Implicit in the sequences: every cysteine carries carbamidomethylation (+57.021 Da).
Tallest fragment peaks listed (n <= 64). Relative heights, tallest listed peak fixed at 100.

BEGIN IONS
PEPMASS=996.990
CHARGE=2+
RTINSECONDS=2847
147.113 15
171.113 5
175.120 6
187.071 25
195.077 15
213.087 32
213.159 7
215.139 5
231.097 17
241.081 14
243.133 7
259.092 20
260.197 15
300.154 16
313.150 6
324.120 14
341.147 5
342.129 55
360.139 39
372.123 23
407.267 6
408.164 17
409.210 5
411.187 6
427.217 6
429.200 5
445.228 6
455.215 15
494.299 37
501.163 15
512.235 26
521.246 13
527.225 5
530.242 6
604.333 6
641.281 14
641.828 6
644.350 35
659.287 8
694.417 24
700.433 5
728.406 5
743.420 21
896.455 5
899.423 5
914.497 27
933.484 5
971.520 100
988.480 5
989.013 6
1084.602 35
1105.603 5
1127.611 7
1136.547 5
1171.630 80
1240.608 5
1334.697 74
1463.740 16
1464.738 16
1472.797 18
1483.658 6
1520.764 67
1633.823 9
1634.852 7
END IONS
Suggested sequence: ETELGEYSLGGYSISFLK - firm
Modifications: none | Formula: C91H137N19O31 | Calculated mass: 1991.9728 Da | Matched intensity: 71% | Bonds covered: 14 of 17 | From protein: Ubiquitin-like protein 7 (UBL7, Q96S82) | Protein's organism: Homo sapiens | Measured neutral mass: 1991.965 Da
Assignments: 147.113 y1; 260.197 y2; 407.267 y3; 494.299 y4; 694.417 y6; 914.497 y8; 971.520 y9; 1084.602 y10; 1171.630 y11; 1334.697 y12; 1463.740 y13; 1520.764 y14; 1633.823 y15; 231.097 b2; 360.139 b3; 530.242 b5; 659.287 b6; 213.087 b2-H2O; 342.129 b3-H2O; 455.215 b4-H2O; 512.235 b5-H2O; 641.281 b6-H2O; 988.480 precursor-NH3^2+; 171.113 int. LG; 187.071 int. GE; 215.139 int. EL-CO; 243.133 int. EL; 300.154 int. ELG; 429.200 int. ELGE; 1464.738 y13 iso1

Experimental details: The sample was sourced from Homo sapiens. Sample details: run type: fraction series; strain: Hep3B; material: cells; health: hepatocellular carcinoma; method: Q Exactive, data-dependent LC-MS/MS; fraction: fraction 10. Fragmentation method: HCD.